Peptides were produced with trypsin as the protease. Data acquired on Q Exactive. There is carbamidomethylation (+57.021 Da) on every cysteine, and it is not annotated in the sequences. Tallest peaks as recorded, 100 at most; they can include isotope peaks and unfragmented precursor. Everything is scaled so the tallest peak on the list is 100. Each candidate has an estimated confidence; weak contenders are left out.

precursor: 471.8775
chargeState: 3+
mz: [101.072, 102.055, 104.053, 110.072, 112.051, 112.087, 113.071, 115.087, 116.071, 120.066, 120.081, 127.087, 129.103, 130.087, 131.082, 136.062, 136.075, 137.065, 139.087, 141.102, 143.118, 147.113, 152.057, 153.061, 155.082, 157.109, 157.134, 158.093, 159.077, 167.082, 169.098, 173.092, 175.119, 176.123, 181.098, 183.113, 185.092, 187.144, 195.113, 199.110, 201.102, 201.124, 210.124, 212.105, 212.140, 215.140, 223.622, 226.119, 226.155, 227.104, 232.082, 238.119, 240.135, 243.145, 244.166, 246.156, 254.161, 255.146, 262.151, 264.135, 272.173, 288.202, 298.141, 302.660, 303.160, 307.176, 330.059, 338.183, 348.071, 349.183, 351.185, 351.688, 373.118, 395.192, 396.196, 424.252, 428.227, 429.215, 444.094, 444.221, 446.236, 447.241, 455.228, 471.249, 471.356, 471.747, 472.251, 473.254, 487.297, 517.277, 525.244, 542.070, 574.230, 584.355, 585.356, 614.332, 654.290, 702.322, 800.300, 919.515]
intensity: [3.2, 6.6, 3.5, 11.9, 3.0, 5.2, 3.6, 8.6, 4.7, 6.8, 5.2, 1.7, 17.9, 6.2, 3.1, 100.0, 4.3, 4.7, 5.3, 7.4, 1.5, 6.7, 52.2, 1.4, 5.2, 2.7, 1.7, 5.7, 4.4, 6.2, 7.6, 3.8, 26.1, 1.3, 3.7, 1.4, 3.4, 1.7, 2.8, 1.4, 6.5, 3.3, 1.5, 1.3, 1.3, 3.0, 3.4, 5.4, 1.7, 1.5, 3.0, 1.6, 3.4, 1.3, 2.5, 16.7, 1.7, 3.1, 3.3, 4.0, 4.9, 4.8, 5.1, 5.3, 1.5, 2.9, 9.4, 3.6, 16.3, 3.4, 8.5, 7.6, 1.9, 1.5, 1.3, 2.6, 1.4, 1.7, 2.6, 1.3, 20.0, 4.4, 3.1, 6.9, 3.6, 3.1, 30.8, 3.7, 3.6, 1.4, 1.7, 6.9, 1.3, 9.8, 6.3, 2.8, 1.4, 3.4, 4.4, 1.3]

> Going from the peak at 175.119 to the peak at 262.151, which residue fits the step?
The gap equals 87.032 and corresponds to serine (S), which has a residue mass of 87.032.

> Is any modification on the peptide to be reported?
Yep: phosphorylation on S3.

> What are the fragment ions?
175.119 is y1, 262.151 is y2, 349.183 is y3, 446.236 is y4, 223.622 is y4^2, 517.277 is y5, 614.332 is y6, 429.215 is y8^2, 243.145 is b2, 800.300 is b6, 157.109 is y1-H2O, 158.093 is y1-NH3, 428.227 is y4-H2O, 226.119 is b2-NH3, 113.071 is b2-H2O^2, 702.322 is b6-H3PO4, 101.072 is imm Q, 112.087 is imm R-NH3, 120.081 is imm F, 176.123 is y1 M+1, 447.241 is y4 M+1

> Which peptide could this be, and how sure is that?
KNS[Phospho]FQDPAPSSR
Estimated confidence: secure, 99%

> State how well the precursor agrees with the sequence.
The theoretical m/z is 471.8768, which gives an error of +1.5 ppm.

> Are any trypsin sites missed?
Cleavage was missed after K1, for a total of 1.

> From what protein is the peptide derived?
Phospholipid metabolism enzyme regulator (NCU08961, V5IMV5), residues 152 to 163.